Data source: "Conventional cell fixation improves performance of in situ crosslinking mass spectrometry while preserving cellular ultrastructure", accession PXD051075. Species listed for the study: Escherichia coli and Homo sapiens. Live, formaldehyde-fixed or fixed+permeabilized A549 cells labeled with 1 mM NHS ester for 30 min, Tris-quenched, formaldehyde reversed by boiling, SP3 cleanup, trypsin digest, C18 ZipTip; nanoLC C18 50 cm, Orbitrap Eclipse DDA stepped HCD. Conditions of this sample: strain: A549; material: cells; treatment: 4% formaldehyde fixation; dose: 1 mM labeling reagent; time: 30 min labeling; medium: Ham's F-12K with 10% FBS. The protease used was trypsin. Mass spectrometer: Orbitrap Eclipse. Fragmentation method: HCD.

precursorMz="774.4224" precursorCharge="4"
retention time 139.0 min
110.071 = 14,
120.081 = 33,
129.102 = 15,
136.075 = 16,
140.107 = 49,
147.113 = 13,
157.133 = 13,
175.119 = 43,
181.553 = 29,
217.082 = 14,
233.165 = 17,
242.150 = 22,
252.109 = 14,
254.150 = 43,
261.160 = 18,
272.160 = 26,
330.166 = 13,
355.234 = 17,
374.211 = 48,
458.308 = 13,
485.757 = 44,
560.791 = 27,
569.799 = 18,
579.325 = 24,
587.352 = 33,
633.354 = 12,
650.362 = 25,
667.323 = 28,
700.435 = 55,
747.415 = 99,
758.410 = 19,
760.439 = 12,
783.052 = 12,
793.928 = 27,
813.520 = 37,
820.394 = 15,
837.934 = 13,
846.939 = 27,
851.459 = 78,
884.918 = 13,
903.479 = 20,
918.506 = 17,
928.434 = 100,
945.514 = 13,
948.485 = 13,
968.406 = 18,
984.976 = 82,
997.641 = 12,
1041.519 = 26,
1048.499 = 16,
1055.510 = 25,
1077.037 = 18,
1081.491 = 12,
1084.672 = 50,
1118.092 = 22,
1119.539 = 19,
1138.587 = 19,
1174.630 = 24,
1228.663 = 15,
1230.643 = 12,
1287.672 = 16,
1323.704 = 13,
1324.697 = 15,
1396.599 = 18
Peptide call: ASLASLPPLHVAK[+56.0262]LSHEGPGSELPAGALYR (doubtful, 25%)
Neutral mass: 3093.660 Da
Matched peaks: 175.119: y1 | 579.325: y5 | 650.362: y6 | 747.415: y7 | 374.211: y7^2+ | 1230.643: y12 | 1287.672: y13 | 851.459: y24^3+ | 272.160: b3 | 1118.092: b22^2+ | 1174.630: b23^2+ | 254.150: b3-H2O | 242.150: internal GAL | 330.166: internal SEL | 355.234: internal VAK[+56.0262] | 110.071: imm. H | 136.075: imm. Y